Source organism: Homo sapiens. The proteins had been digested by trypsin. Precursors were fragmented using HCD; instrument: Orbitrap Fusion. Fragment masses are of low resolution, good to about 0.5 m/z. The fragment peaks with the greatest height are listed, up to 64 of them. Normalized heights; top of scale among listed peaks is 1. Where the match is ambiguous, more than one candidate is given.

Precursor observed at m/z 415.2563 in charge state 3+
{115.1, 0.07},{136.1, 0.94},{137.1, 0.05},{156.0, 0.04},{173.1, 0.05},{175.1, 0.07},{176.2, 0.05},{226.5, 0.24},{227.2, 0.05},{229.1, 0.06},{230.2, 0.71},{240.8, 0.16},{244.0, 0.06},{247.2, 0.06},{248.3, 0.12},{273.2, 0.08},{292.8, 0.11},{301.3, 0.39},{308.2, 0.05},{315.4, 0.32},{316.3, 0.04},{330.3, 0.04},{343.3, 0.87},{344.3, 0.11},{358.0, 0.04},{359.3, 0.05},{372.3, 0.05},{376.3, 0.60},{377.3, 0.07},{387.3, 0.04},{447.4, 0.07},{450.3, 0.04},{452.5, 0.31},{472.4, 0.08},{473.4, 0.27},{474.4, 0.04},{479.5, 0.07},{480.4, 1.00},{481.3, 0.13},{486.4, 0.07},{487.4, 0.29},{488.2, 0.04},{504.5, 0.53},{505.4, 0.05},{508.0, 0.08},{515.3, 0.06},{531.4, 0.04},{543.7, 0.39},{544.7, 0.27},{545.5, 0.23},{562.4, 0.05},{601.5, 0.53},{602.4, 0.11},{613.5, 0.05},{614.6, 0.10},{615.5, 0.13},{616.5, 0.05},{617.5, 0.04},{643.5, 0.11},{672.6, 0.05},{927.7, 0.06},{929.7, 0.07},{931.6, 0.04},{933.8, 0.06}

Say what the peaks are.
{"a1": 273.2, "b1": 301.3, "b4^2": 308.2, "y6^3 or y3^2": 315.4, "y1-NH3": 359.3, "b2": 372.3, "y1": 376.3, "y6^2": 472.4, "y2": 473.4, "y2 13C": 474.4, "b3": 487.4, "b3 13C": 488.2, "b4": 615.5, "b4 13C": 616.5}

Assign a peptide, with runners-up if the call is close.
{"[+229.1629]-AADQRPK[+229.1629]": "99%"}

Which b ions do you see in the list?
b1, b2, b3 and b4.